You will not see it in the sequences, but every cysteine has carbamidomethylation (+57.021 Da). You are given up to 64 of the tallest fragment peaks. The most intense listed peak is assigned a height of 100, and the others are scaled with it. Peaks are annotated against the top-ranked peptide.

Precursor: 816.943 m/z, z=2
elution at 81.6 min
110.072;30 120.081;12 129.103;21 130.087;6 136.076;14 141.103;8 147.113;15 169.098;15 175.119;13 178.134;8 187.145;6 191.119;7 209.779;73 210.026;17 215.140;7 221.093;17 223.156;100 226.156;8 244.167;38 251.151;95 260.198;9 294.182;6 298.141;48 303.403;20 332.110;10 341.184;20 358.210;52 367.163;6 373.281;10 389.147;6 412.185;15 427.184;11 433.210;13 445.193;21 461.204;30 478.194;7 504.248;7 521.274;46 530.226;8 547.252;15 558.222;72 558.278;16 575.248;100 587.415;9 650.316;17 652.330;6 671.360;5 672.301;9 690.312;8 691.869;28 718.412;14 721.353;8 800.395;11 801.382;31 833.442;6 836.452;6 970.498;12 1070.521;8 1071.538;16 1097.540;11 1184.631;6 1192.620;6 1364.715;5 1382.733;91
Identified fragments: y1 at 175.119, y6 at 718.412, y7 at 833.442, y8 at 970.498, y9 at 1071.538, y10 at 1184.631, y12 at 1382.733, y12 2+ at 691.869, b2 at 251.151, y3-NH3 at 358.210, y12-H2O at 1364.715, a2 at 223.156, Imm-H at 110.072
Candidates:
- HLPTLTHDELTTVR, probability 99%
Modifications: none | Elemental formula: C71H117N21O23 | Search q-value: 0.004 | Precursor neutral mass: 1631.871 Da | Order not shown by the fragments: H1-L2, P3-T4, E9-V13

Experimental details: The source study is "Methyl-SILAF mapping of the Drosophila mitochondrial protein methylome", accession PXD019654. Taxon: Drosophila melanogaster. enzyme=trypsin. Fragmentation was done with HCD.